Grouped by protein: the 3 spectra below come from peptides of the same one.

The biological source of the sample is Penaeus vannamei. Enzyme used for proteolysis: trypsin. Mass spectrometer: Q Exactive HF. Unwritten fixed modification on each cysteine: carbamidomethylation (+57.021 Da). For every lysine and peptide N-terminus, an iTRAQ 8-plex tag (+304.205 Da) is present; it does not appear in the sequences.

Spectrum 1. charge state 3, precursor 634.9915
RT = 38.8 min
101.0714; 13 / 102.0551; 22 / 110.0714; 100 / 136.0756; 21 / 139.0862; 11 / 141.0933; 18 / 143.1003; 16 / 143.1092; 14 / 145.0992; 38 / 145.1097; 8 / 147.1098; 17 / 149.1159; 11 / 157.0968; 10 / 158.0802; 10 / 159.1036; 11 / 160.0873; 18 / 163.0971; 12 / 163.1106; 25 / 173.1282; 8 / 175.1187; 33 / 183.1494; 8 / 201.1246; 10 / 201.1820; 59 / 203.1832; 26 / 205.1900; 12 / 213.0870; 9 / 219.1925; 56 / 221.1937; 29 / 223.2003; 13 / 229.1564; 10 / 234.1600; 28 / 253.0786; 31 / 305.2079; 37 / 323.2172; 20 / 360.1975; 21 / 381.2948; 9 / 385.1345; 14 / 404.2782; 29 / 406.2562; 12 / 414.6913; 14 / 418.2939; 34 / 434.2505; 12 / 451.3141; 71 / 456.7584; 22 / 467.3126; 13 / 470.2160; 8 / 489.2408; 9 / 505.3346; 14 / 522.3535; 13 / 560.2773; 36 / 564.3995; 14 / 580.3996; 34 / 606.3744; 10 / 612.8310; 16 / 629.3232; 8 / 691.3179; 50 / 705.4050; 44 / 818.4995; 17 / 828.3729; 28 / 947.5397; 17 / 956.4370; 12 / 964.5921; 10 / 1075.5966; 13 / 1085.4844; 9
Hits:
1) TVEAIEQHMAEGQR | secure
Peak labels: {"immonium Q": 101.0714, "immonium E": 102.0551, "immonium H": 110.0714, "y1": 175.1187, "y3": 360.1975, "b1": 406.2562, "y7++": 414.6913, "y8-NH3++": 470.2160, "y4": 489.2408, "b2": 505.3346, "y5": 560.2773, "a3": 606.3744, "p-NH3+++": 629.3232, "y6": 691.3179, "b4": 705.4050, "b5": 818.4995, "y7": 828.3729, "b6": 947.5397, "y8": 956.4370, "b7": 1075.5966, "y9": 1085.4844}

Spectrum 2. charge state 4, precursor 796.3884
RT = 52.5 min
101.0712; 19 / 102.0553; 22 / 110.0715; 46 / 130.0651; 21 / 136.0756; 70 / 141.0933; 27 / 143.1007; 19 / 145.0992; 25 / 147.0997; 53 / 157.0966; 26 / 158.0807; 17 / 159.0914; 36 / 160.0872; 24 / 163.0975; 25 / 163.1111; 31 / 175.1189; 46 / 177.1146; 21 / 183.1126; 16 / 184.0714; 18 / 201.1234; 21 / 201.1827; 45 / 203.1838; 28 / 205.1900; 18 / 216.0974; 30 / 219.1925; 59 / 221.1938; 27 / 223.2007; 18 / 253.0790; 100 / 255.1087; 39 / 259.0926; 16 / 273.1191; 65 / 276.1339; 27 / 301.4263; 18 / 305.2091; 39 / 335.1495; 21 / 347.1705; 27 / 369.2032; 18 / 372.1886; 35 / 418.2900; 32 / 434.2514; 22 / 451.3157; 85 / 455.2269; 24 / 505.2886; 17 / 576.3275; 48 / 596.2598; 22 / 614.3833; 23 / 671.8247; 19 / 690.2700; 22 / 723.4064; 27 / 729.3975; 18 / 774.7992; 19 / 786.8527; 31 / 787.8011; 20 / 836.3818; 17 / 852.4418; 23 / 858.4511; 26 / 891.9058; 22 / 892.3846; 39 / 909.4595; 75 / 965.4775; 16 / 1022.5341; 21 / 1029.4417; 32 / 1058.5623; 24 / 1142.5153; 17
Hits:
1) EAAFEGISQFQVDNSILHDEIAECR | secure
Peak labels: {"immonium Q": 101.0712, "immonium E": 102.0553, "immonium H": 110.0715, "y1": 175.1189, "y2": 335.1495, "b1": 434.2514, "b2": 505.2886, "b3": 576.3275, "y11++": 671.8247, "b4": 723.4064, "b5": 852.4418, "y7": 892.3846, "b6": 909.4595, "b7": 1022.5341, "y8": 1029.4417, "y9": 1142.5153}

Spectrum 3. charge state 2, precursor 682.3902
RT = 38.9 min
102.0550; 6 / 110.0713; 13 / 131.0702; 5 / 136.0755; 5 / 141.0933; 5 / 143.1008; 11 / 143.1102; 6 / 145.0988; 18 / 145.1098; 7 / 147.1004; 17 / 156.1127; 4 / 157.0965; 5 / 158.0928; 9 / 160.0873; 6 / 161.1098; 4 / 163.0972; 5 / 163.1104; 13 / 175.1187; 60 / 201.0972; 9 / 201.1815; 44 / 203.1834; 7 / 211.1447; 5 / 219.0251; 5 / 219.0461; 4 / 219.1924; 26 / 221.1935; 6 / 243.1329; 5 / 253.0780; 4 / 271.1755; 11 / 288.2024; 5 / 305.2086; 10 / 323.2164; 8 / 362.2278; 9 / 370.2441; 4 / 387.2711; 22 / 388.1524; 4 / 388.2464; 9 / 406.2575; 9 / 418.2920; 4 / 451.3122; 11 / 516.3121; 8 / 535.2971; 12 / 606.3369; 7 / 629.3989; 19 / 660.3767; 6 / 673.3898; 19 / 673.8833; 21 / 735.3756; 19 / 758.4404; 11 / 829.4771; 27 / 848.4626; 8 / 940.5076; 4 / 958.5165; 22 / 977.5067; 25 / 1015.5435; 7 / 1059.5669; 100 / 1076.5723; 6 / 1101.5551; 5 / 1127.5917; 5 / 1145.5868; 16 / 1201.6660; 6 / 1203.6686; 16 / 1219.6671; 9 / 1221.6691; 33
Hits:
1) TEAELEVLR | secure
Peak labels: {"immonium E": 102.0550, "y1-NH3": 158.0928, "y1": 175.1187, "y2-NH3": 271.1755, "y2": 288.2024, "y3-NH3": 370.2441, "y3": 387.2711, "b1": 406.2575, "y4": 516.3121, "b2": 535.2971, "b3": 606.3369, "y5": 629.3989, "p-H2O++": 673.3898, "p-NH3++": 673.8833, "b4": 735.3756, "y6": 758.4404, "y7": 829.4771, "b5": 848.4626, "y8-H2O": 940.5076, "y8": 958.5165, "b6": 977.5067, "b7": 1076.5723}

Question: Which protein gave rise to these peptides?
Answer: Peptidase M24 domain-containing protein (C7M84_016421, A0A423SMZ4).

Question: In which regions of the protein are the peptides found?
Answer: EAAFEGISQFQVDNSILHDEIAECR (25-49), TEAELEVLR (53-61), TVEAIEQHMAEGQR (339-352).

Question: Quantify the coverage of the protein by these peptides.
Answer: The peptides include 48 of the 369 residues of the protein (13%).